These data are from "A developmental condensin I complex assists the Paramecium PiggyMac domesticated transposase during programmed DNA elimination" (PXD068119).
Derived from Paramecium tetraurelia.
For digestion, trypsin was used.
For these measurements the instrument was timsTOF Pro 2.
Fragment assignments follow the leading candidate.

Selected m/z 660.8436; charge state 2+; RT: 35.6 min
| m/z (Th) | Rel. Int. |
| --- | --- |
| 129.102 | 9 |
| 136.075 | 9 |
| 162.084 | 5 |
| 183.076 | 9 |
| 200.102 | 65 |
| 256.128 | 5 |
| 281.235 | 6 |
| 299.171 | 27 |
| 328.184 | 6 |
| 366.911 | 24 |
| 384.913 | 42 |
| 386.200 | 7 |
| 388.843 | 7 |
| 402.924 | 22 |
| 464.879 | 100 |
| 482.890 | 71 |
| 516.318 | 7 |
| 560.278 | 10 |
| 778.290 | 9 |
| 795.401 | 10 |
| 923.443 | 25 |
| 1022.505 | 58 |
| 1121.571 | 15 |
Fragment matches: 516.32 = y4; 923.44 = y7 +EYD; 1022.51 = y8 +V; 1121.57 = y9 +V; 200.10 = b2 +AQ; 299.17 = b3 +V; 129.10 = y1-H2O; 386.20 = y3-NH3; 183.08 = b2-NH3; 328.18 = int(VVE); 136.08 = imm(Y)
Top hit: AQVVEYDLQQK - fairly confident
Mods: none; Calculated mass: 1319.6721 Da; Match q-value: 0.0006; Observed mass: 1319.673 Da; Stretches of unproven order: A1-Q2, E5-D7, L8-K11